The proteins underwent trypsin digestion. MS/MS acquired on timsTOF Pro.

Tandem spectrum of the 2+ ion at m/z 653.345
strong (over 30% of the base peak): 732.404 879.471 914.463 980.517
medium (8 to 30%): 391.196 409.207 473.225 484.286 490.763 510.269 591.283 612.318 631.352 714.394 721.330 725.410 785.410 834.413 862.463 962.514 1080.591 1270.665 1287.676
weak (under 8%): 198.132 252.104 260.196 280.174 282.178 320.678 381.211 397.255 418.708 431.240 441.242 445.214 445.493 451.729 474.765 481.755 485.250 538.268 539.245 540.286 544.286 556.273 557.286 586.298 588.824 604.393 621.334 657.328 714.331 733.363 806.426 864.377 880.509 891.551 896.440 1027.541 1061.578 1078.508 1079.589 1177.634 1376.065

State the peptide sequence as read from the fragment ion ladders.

Precursor neutral mass is 1304.675 Da (m/z 653.345, charge state 2+).

The y-ion series, read from the C-terminus, with a start of 19.018 (water plus a proton):
y2 260.196: +241.178 = perhaps K + L/I (order unknown)
y3 397.255: +137.059 = H
y4 484.286: +87.031 = S
y5 631.352: +147.066 = F
y6 732.404: +101.052 = T
y7 879.471: +147.067 = F
y8 980.517: +101.046 = T
y9 1079.589: +99.072 = V
What remains between the final y ion and the whole peptide (MH+)? 226.09 = perhaps E + P (order unknown)

The steps fix (226.09 Da)VTFTFSH(241.178 Da), where a mass stands for residues that they leave open.

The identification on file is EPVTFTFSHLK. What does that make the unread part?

- EP: calculated 226.095, observed 226.09
- LK: calculated 241.179, observed 241.178
The peptide's calculated mass is 1304.676 Da.

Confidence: 99%
Assigned peaks: 260.196 is y2, 397.255 is y3, 409.207 is b4-H2O, 481.755 is y8-H2O(2+), 484.286 is y4, 485.250 is int. FSHL, 490.763 is y8(2+), 556.273 is b5-H2O, 588.824 is y10(2+), 631.352 is y5, 657.328 is b6-H2O, 714.394 is y6-H2O, 732.404 is y6, 879.471 is y7, 962.514 is y8-H2O, 980.517 is y8, 1061.578 is y9-H2O, 1079.589 is y9